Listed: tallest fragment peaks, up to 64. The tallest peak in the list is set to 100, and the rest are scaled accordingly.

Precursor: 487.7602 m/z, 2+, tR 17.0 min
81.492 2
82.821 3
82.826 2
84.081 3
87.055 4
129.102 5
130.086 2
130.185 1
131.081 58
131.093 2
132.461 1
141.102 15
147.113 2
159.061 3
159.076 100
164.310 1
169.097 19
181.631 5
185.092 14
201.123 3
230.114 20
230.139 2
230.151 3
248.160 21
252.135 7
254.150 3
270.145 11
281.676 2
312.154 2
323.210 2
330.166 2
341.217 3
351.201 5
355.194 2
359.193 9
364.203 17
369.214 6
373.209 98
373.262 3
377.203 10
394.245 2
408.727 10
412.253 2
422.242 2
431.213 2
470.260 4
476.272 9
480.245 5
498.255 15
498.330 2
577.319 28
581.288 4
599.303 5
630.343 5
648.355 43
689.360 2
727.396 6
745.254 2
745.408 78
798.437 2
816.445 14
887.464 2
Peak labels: {"147.113": "y1", "248.160": "y2", "377.203": "y3", "476.272": "y4", "577.319": "y5", "648.355": "y6", "745.408": "y7", "373.209": "y7++", "816.445": "y8", "408.727": "y8++", "159.076": "b2", "230.114": "b3", "129.102": "y1-H2O", "130.086": "y1-NH3", "230.151": "y2-H2O", "359.193": "y3-H2O", "630.343": "y6-H2O", "727.396": "y7-H2O", "364.203": "y7-H2O++", "798.437": "y8-H2O", "131.081": "a2", "141.102": "int(AP-CO)", "169.097": "int(AP)", "201.123": "int(TV)", "252.135": "int(PAT-H2O)", "270.145": "int(PAT)", "312.154": "int(TVE-H2O)", "330.166": "int(TVE)", "369.214": "int(PATV)", "431.213": "int(TVET)", "498.255": "int(PATVE)", "599.303": "int(PATVET)", "84.081": "Imm-K-NH3"}
Proposed sequence: SAAPATVETK, 0.99
Chemical formula: C41H71N11O16 | Precursor error: -2.2 ppm | Bonds covered: 8 of 9 | Observed mass: 973.506 Da | Residues whose order the peaks leave open: S1-A2

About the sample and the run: The sample was prepared from Arabidopsis thaliana. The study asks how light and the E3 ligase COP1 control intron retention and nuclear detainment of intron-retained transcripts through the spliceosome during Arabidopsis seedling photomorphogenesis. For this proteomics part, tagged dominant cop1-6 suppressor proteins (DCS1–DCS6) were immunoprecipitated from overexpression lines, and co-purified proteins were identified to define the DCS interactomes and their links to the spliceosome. Recorded for this sample: genotype: DCS3 overexpression (HA tag); treatment: immunoprecipitation bait DCS3 (HA tag). Proteolytic enzyme: trypsin. Mass spectrometer: Orbitrap Fusion. Fragmentation method: HCD.